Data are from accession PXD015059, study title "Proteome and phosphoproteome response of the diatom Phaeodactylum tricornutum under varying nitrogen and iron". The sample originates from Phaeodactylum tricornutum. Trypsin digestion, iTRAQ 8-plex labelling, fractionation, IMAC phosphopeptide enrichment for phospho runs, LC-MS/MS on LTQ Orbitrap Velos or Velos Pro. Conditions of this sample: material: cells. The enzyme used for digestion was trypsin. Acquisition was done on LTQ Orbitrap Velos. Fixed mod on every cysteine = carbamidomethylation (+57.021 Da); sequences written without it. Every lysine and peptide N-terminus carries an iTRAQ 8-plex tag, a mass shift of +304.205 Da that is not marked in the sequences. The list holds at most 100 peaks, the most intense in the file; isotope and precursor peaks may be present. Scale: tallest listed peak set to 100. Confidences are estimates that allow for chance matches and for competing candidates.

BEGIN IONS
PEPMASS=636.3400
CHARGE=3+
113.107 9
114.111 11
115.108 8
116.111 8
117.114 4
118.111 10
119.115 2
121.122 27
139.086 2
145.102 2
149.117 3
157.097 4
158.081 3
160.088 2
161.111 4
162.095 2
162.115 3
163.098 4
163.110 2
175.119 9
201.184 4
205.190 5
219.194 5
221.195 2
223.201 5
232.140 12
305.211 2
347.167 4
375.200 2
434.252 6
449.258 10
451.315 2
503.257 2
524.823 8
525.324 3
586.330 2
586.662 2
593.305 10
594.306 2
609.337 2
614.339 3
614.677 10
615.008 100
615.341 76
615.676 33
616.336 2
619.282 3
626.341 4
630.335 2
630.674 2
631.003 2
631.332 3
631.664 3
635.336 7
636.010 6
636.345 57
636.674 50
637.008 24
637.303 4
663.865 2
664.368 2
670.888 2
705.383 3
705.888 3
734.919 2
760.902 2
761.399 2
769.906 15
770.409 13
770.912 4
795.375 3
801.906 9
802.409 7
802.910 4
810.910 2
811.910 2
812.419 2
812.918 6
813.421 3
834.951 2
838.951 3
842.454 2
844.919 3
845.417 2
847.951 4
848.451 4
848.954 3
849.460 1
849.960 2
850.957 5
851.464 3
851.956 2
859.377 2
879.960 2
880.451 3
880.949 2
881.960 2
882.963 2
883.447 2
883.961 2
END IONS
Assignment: EM(+15.99)YDKIQAER
Certainty: very likely, 90%
Alternatives: -
Modified residues: oxidation on M2; Calculated monoisotopic mass: 1906.0080 Da; Intensity explained: 64%; Cleavages seen: 7 of 9; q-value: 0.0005; Protein: Calreticulin (PHATRDRAFT_41172, B7GDH4); Residues: 366-375; Species: Phaeodactylum tricornutum; Measured neutral mass: 1905.998 Da; Order taken from the database: Y3-D4, A8-E9
Fragment ions:
y1 175.119
y3 375.200
y4 503.257
y5 616.336
y6 2+ 524.823
y8 2+ 663.865
b1 434.252
b4 859.377
b4-CH4SO 795.375
precursor-CH4SO 3+ 615.008
precursor-H2O 3+ 630.335
precursor 3+ 636.345
whole tag 305.211
reporter 113.107
reporter 114.111
reporter 115.108
reporter 116.111
reporter 117.114
reporter 118.111
reporter 119.115
reporter 121.122
y6 2+ isotope 525.324
precursor-CH4SO 3+ isotope 615.341
precursor-CH4SO 3+ 2nd isotope 615.676
precursor-H2O 3+ isotope 630.674
precursor-H2O 3+ 2nd isotope 631.003
precursor-H2O 3+ 3rd isotope 631.332
precursor 3+ isotope 636.674
precursor 3+ 2nd isotope 637.008
y8 2+ isotope 664.368